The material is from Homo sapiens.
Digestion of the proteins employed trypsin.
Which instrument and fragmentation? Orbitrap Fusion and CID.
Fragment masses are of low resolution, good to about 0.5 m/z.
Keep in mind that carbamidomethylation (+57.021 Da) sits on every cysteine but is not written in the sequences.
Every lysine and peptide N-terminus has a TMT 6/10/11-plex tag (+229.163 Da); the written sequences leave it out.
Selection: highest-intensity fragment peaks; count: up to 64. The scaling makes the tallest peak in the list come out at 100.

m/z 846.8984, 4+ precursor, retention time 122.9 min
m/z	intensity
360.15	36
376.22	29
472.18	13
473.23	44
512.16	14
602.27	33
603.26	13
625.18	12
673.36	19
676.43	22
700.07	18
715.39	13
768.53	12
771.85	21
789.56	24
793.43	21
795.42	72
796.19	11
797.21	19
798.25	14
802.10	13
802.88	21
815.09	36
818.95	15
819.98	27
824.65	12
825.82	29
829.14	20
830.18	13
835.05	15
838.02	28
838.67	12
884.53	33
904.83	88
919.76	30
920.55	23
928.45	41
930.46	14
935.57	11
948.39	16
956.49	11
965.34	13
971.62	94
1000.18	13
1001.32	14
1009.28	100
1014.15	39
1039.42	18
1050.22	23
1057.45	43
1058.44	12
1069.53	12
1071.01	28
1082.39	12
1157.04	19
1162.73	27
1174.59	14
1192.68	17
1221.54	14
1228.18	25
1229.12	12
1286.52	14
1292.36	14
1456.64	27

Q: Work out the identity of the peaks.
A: 360.15 is y3 +NAR, 473.23 is y4 +I, 602.27 is y5 +E, 673.36 is y6 +A, 930.46 is y8 +QE, 1001.32 is y9 +A, 715.39 is b2 +KQ, 818.95 is b10(2+), 884.53 is b11(2+) +M, 919.76 is b12(2+) +A, 948.39 is b13(2+) +G, 1014.15 is b14(2+) +M, 1157.04 is b17(2+) +ASQ, 1192.68 is b18(2+) +A, 1228.18 is b19(2+) +A, 1292.36 is b20(2+) +Q, 1456.64 is b23(2+) +EAE, 928.45 is b4-NH3, 603.26 is y5 iso1

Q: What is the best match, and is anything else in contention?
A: KQDDADQDMMMAGMASQAAQEAEINAR
Match confidence: almost certain, 99%

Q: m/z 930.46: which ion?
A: The signal at m/z 930.46 corresponds to y8, namely the last 8 residues (QEAEINAR), charge 1+.

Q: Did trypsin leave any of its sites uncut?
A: The missed-cleavage count is 1, with no cut after K1.